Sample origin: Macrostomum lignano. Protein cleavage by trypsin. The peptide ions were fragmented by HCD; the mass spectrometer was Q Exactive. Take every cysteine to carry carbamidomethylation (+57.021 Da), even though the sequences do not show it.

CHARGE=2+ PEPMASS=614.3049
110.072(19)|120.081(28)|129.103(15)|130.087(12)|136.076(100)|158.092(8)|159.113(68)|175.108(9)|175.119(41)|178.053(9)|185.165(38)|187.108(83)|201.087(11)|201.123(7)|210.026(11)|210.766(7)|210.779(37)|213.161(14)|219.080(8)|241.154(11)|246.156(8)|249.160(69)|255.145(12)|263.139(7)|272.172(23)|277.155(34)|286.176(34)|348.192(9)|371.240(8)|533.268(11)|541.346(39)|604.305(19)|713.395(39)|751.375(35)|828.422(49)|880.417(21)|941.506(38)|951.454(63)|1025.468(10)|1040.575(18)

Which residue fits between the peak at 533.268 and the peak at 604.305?
The spacing comes out at 71.037. That corresponds to alanine (A), residue mass 71.037.

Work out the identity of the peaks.
175.12 is y1; 533.27 is y5; 604.31 is y6; 751.38 is y7; 880.42 is y8; 951.45 is y9; 277.16 is b2; 348.19 is b3; 158.09 is y1-NH3; 249.16 is a2; 201.09 is internal AE; 120.08 is imm(F); 136.08 is imm(Y)

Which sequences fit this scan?
YLAEFATGAER - 99%

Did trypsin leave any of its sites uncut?
Missed sites: 0.

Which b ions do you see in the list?
b2 and b3.

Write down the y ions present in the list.
y1, y5, y6, y7, y8 and y9.

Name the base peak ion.
mz=136.076; ion=imm(Y); description=the immonium ion of tyrosine